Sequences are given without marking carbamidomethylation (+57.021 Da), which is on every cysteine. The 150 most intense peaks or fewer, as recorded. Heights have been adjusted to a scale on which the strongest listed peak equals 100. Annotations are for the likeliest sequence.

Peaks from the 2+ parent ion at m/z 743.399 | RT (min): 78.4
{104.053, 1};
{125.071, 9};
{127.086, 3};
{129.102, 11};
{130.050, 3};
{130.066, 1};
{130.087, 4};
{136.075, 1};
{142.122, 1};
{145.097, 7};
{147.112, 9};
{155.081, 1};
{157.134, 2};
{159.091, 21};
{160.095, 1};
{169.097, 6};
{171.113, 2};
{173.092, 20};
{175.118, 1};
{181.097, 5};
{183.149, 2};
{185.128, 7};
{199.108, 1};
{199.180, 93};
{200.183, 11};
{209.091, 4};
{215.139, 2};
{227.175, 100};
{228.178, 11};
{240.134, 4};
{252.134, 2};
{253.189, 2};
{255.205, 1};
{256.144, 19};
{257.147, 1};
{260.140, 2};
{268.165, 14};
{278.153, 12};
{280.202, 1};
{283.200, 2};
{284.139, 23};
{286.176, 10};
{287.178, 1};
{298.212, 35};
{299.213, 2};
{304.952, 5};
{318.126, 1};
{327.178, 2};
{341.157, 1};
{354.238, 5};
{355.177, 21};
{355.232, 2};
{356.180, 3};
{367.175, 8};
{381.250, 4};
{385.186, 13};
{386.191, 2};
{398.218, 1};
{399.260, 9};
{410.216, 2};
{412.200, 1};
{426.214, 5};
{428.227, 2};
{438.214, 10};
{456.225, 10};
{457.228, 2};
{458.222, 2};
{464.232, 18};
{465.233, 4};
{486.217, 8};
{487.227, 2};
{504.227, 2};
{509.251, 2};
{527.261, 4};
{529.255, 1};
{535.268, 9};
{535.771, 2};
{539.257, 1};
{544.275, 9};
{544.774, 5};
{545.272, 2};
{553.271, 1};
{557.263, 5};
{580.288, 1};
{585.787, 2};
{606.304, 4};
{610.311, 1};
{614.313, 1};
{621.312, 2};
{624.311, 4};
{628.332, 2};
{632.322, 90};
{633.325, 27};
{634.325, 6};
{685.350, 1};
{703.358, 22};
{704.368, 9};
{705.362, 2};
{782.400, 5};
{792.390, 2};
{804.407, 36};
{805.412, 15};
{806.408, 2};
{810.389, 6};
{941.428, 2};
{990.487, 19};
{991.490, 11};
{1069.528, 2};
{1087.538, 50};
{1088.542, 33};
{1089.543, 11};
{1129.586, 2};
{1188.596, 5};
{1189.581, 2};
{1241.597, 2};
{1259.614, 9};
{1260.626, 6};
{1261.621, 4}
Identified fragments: y1+ +K = 147.112; y2+ +M = 278.153; y3+ +W = 464.232; y4+ +A = 535.268; y5+ +P = 632.322; y6+ +A = 703.358; y7+ +T = 804.407; y8+ +W = 990.487; y9+ +P = 1087.538; y9++ = 544.275; y11+ +AT = 1259.614; b2+ +IL = 227.175; b3+ +A = 298.212; b4+ +T = 399.260; y1-H2O+ = 129.102; y1-NH3+ = 130.087; y9-H2O+ = 1069.528; y10-H2O++ = 585.787; y11-H2O++ = 621.312; b3-H2O+ = 280.202; b4-H2O+ = 381.250; a2+ = 199.180; internal AT-CO = 145.097; internal AT-H2O = 155.081; internal LA-CO = 157.134; internal AP = 169.097; internal TP-CO = 171.113; internal AT = 173.092; internal TP-H2O = 181.097; internal LA = 185.128; internal TP = 199.108; internal APA = 240.134; internal PW-CO = 256.144; internal LAT-H2O = 268.165; internal PW = 284.139; internal LAT = 286.176; internal WM = 318.126; internal PAW = 355.177; internal TPW-H2O = 367.175; internal TPW = 385.186; internal APAW = 426.214; internal ATPW = 456.225; internal PAWM = 486.217; internal PWTAPA = 624.311; imm. M = 104.053; imm. W = 159.091; imm. W isotope = 160.095; a2+ isotope = 200.183; b2+ isotope = 228.178; internal PW-CO isotope = 257.147; internal LAT isotope = 287.178; b3+ isotope = 299.213; internal PAW isotope = 356.180; internal TPW isotope = 386.191; internal ATPW isotope = 457.228; y3+ isotope = 465.233; y9++ isotope = 544.774; y9++ 2nd isotope = 545.272; y5+ isotope = 633.325; y5+ 2nd isotope = 634.325; y7+ isotope = 805.412; y8+ isotope = 991.490; y9+ isotope = 1088.542; y9+ 2nd isotope = 1089.543; y11+ isotope = 1260.626; y11+ 2nd isotope = 1261.621
Interpretation: ILATPWTAPAWMK, probability 99%
PTMs: none
Theoretical neutral mass: 1484.7850 Da
Explained intensity: 87%
Cleavages seen: 11 of 12
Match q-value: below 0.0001
Observed mass: 1484.783 Da
Residues the ladder does not order: none

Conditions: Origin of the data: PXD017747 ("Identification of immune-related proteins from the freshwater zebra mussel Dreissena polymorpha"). The sample under study is from Dreissena polymorpha. The proteins were cleaved with trypsin. Source instrument: Q Exactive HF.